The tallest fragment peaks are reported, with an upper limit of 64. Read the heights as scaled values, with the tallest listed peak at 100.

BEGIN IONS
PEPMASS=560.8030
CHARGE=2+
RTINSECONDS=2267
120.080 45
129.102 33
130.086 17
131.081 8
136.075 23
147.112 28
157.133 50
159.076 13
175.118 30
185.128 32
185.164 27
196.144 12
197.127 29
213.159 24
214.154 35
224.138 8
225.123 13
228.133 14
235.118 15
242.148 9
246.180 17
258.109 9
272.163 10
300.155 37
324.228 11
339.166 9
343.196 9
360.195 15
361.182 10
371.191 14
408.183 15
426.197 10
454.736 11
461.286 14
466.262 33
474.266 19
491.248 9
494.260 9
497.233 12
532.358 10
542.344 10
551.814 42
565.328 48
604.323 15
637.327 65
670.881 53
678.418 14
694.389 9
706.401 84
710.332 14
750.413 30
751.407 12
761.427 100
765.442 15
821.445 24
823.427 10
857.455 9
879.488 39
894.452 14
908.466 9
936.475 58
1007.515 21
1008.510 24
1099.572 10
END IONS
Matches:
#1 LADALYIADR 0.99
Formula: C50H81N13O16 | Intensity explained: 34% | Cleavages seen: 8 of 9 | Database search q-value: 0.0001 | Protein: Uncharacterized protein T27F2.1 (T27F2.1, Q22836) | Position in protein: 290-299
Peak labels: 175.118 = y1; 361.182 = y3; 474.266 = y4; 637.327 = y5; 750.413 = y6; 821.445 = y7; 936.475 = y8; 1007.515 = y9; 185.128 = b2; 300.155 = b3; 371.191 = b4; 466.262 = b5-H2O; 157.133 = a2; 272.163 = a3; 343.196 = a4; 258.109 = int(ADA); 136.075 = imm Y; 1008.510 = y9+i

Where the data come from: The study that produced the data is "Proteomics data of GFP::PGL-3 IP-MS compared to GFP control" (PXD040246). This sample is of Caenorhabditis elegans origin. The sample: material: embryos; treatment: heat stress (26 °C); extract: GFP-Trap immunoprecipitation. Protease: trypsin. The measurements used Orbitrap Exploris 480 as the mass spectrometer and HCD for fragmentation.